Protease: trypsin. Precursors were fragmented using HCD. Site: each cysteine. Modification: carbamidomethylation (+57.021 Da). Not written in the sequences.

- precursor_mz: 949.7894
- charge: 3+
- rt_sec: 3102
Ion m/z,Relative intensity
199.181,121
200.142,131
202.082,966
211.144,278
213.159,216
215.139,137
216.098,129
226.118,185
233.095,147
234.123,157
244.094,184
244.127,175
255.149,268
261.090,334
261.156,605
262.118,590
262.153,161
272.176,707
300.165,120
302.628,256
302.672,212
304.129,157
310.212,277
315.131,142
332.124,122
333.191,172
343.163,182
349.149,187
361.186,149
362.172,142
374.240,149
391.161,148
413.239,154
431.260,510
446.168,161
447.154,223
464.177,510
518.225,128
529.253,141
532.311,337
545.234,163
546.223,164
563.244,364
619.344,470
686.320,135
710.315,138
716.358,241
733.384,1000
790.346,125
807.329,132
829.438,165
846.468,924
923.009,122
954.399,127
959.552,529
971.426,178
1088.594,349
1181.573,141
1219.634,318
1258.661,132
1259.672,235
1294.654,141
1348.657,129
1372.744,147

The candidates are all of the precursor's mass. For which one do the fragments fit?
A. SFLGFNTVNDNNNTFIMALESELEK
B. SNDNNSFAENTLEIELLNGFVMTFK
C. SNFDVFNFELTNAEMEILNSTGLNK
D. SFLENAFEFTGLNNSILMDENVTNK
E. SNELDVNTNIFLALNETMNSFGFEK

Result: C, SNFDVFNFELTNAEMEILNSTGLNK. Matched ions (b and y): 0 for A, 2 for B, 16 for C, 1 for D and 1 for E.

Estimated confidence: 0.99
Assignments: b_2 202.082; internal LT 215.139; internal TN 216.098; internal EM-CO 233.095; internal NF-CO 234.123; y_2-NH3 244.127; internal EM 261.090; y_2 261.156; internal NF 262.118; internal NAE 315.131; b_3-NH3 332.124; b_3 349.149; internal VFN 361.186; internal FDV 362.172; y_3 374.240; internal NFE 391.161; y_4 431.260; b_4-H2O 446.168; b_4-NH3 447.154; b_4 464.177; y_5 532.311; b_5-H2O 545.234; b_5-NH3 546.223; b_5 563.244; y_6 619.344; b_6 710.315; y_7-NH3 716.358; y_7 733.384; b_7-NH3 807.329; y_8-NH3 829.438; y_8 846.468; b_8-NH3 954.399; y_9 959.552; b_8 971.426; y_10 1088.594; y_11 1219.634